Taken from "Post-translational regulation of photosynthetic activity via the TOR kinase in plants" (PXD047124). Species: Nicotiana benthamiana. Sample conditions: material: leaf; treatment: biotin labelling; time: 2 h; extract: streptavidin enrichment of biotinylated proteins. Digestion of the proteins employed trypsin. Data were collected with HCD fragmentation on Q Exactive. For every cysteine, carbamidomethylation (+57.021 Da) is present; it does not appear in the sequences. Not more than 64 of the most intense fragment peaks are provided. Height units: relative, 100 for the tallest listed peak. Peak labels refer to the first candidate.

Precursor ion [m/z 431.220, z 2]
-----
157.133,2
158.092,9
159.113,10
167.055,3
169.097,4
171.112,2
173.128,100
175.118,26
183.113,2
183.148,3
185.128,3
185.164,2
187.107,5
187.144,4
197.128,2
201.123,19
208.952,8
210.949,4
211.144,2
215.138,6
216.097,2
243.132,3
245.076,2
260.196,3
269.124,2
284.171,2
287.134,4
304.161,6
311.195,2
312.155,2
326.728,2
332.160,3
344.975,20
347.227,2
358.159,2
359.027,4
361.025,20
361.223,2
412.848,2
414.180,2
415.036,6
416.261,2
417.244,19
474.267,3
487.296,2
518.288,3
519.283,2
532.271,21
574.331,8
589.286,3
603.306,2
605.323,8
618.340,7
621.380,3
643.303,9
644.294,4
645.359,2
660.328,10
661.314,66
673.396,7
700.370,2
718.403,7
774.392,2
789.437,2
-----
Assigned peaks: 158.092 y1-NH3, 173.128 a2, 175.118 y1, 183.113 b2-H2O, 201.123 b2, 215.138 int. LE-CO, 243.132 int. LE, 245.076 int. ED, 287.134 y2-NH3, 304.161 y2, 312.155 b3-H2O, 358.159 int. LED, 417.244 y3, 532.271 y4, 643.303 y5-H2O, 661.314 y5, 774.392 y6
Top hit: SLEDIER
Confidence: 99%
Bond coverage: 6 of 6
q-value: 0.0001
Residues whose order the peaks leave open: none